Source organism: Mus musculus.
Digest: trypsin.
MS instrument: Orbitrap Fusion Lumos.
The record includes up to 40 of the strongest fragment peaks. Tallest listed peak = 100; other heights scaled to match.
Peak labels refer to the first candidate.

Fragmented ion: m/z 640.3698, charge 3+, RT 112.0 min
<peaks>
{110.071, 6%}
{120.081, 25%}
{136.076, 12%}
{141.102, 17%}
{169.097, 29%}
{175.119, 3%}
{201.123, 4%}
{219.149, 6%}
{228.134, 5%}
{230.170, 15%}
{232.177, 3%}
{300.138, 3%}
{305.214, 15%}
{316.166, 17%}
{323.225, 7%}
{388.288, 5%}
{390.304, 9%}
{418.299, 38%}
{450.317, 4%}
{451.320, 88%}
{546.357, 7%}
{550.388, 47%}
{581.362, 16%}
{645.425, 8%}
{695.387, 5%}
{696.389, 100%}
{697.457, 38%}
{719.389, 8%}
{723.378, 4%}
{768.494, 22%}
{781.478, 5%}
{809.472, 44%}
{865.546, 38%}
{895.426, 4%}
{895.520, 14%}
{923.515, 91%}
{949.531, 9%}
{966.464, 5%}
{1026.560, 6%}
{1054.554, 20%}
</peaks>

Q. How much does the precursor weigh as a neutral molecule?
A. 1918.088 Da = 3 × (m/z − 1.00728).

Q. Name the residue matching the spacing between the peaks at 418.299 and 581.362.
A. Peak-to-peak difference 163.063; matches tyrosine (Y), residue mass 163.063.

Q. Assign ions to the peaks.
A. 120.081: imm F, 136.076: imm Y, 141.102: PA-CO internal, 169.097: PA internal, 228.134: LN internal, 300.138: MPA internal, 305.214: intact tag, 316.166: PAF internal, 390.304: a_1, 418.299: b_1, 451.320: y_1, 550.388: y_2, 581.362: b_2, 696.389: b_3, 697.457: y_3, 768.494: y_4, 781.478: a_4, 809.472: b_4, 865.546: y_5, 895.520: a_5, 923.515: b_5, 1026.560: a_6, 1054.554: b_6

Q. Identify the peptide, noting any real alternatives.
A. [+304.2071]-LYDLNMPAFVK[+304.2071] (prob. 0.99)

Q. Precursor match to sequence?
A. Error in ppm: -0.4 (calculated m/z 640.3701).

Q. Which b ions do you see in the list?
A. b1, b2, b3, b4, b5 and b6.

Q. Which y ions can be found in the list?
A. y1, y2, y3, y4 and y5.

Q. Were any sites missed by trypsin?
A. None were missed.